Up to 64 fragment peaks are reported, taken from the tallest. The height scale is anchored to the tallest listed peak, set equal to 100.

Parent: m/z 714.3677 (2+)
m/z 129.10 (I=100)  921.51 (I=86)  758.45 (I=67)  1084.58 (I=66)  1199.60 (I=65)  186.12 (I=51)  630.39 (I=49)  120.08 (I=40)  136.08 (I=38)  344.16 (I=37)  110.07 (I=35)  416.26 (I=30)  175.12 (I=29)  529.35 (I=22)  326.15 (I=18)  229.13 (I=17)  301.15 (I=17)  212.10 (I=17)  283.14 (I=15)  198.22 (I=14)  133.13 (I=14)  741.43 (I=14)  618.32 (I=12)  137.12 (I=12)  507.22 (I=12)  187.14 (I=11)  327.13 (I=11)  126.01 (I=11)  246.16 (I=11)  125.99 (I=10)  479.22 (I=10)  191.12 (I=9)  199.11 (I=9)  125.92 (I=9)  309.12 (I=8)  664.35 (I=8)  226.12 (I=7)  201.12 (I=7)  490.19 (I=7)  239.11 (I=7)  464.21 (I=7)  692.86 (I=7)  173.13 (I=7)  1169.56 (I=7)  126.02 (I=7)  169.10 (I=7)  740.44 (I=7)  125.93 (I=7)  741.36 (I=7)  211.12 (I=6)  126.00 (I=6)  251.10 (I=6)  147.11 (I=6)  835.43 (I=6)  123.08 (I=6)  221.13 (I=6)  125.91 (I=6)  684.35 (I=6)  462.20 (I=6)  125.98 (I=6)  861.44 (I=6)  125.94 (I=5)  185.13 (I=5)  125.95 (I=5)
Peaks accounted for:
- y1 +R, 175.12
- y2 +A, 246.16
- y4 +GL, 416.26
- y5 +L, 529.35
- y6 +T, 630.39
- y7 +Q, 758.45
- y8 +Y, 921.51
- y9 +Y, 1084.58
- y10 +D, 1199.60
- y11(2+) +K, 664.35
- b2 +[Carbamyl]-GK, 229.13
- b3 +D, 344.16
- b4 +Y, 507.22
- y7-18, 740.44
- y7-17, 741.43
- b2-18, 211.12
- b2-17, 212.10
- b3-18, 326.15
- b3-17, 327.13
- b4-17, 490.19
- a4, 479.22
- int(LA), 185.13
- imm(Y), 136.08
Proposed peptide: [Carbamyl]-GKDYYQTLGLAR
Match probability: 0.99
Chemical formula: C63H98N18O20; Mass error: +0.3 ppm; Share of listed intensity explained: 54%; Cleavages seen: 10 of 11; From protein: DnaJ homolog subfamily B member 1 (DNAJB1, P25685); Protein positions: 2-13; Stretches of unproven order: G9-L10

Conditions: The sample was sourced from Homo sapiens. Sample conditions: strain: DG75; material: Burkitt lymphoma cells; extract: phosphotyrosine enrichment; method: Q Exactive LC-MS/MS. The proteins were cleaved with trypsin. The fragmentation method was HCD.